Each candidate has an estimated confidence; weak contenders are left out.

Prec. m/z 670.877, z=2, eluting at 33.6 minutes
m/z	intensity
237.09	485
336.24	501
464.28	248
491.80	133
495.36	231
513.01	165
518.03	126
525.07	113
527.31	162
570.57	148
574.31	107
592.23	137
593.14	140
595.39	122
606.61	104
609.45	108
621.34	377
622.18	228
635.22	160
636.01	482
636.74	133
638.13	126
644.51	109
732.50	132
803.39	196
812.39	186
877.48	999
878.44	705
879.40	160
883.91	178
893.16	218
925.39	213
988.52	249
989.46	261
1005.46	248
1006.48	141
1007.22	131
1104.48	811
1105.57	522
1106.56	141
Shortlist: {"VHVQPAVDTSGVK(+4)": "high, 99%"}
Modifications: a SILAC label on K13
Elemental formula: C58H93[2H]4N17O19
Intensity explained: 54%
Bond coverage: 5 of 12
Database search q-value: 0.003
Protein match: Filamin-C (FLNC, Q14315)
Protein positions: 1242-1254
Taxon: Homo sapiens
Measured neutral mass: 1339.739 Da
Order not fixed by the main ion series: P5-D8, T9-K13
Peak identities: b2 (237.09), b3 (336.24), b4 (464.28), y5 (495.36), y12^2+ (621.34), y9 (877.48), y9 isotope (878.44), y10-NH3 (988.52), y10 (1005.46), y10 isotope (1006.48), y11 (1104.48), y11 isotope (1105.57)

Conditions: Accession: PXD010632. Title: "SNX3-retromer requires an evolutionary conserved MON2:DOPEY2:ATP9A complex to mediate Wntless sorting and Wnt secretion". Sample species: Homo sapiens. The sample: strain: RPE-1; material: cell lysate; extract: GFP nanotrap immunoprecipitation; silac channels: GFP (light), GFP-SNX3 (medium), GFP-SNX12 (heavy). Digestion of the proteins employed trypsin. Precursors were fragmented using CID; instrument: LTQ Orbitrap Velos. Fragments were measured at unit resolution, so match them within 0.5 m/z.